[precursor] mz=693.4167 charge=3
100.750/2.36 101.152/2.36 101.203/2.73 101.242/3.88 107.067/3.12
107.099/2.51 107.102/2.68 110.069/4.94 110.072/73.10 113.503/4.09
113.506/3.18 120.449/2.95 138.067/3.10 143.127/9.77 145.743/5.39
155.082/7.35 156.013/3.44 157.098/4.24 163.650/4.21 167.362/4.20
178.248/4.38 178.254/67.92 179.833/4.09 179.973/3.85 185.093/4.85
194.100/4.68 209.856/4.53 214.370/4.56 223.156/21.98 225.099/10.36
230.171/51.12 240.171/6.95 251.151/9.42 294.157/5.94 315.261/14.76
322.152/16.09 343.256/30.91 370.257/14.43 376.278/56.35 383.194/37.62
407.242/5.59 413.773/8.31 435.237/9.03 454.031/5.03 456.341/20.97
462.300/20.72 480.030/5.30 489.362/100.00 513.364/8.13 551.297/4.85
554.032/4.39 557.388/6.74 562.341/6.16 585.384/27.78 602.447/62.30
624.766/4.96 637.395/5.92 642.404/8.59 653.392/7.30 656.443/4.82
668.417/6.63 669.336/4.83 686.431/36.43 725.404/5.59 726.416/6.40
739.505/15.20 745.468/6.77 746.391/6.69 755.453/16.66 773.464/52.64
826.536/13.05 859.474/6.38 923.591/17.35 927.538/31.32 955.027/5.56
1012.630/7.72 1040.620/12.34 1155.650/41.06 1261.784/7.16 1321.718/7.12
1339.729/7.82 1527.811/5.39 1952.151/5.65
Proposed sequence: (tmt)-ILETSPGIDPSHILK(tmt) [99%]
Modifications: a TMT 6/10/11-plex tag on the N-terminus and a TMT 6/10/11-plex tag on K15
Elemental formula: C89[13C]8H162N20[15N]2O27
Precursor error: +4.5 ppm
Matched intensity: 75%
Backbone bonds with an ion: 13 of 14
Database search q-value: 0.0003
Species: Desulfitobacterium hafniense
Stretches of unproven order: P6-G7
Annotation:
- y1, 376.28
- y2, 489.36
- y3, 602.45
- y4, 739.51
- y4 2+, 370.26
- y5, 826.54
- y5 2+, 413.77
- y6, 923.59
- y6 2+, 462.30
- y10 2+, 653.39
- b1, 343.26
- b2, 456.34
- b3, 585.38
- b4, 686.43
- b5, 773.46
- b7, 927.54
- b8, 1040.62
- b9, 1155.65
- b11, 1339.73
- b4-H2O, 668.42
- b5-H2O, 755.45
- b11-H2O, 1321.72
- a1, 315.26
- a3, 557.39
- a5, 745.47
- a8, 1012.63
- PG internal, 155.08
- SP-CO internal, 157.10
- SP internal, 185.09
- HI-CO internal, 223.16
- SH internal, 225.10
- HI internal, 251.15
- PSH internal, 322.15
- PGID internal, 383.19
- PSHI internal, 435.24
- H immonium, 110.07
- tag ion, 230.17

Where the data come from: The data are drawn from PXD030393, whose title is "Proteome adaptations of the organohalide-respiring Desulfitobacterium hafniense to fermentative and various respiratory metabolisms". The sample was taken from Desulfitobacterium hafniense DCB-2. Conditions of this sample: strain: DCB-2; material: cells; extract: OFF-Gel peptide fraction; fraction: 04. Peptides were produced with trypsin as the protease. The fragmentation method was HCD, and the measurements were made on Orbitrap Fusion Lumos.